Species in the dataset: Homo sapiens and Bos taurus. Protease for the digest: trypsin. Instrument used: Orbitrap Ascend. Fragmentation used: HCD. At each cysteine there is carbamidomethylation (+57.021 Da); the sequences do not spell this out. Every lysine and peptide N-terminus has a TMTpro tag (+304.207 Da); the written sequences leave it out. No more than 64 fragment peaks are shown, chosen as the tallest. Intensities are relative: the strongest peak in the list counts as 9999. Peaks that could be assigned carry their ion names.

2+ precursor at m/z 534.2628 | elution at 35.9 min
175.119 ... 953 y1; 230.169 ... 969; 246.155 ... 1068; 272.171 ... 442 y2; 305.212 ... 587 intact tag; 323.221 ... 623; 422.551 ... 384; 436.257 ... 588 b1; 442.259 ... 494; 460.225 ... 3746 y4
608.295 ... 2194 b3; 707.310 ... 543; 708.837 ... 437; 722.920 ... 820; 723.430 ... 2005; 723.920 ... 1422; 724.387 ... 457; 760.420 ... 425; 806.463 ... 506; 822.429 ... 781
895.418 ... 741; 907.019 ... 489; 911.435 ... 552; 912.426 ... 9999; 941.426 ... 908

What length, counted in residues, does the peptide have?
Residue count: 7.

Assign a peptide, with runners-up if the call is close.
MGDMGPR (confidence 0.90)

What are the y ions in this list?
y1, y2 and y4.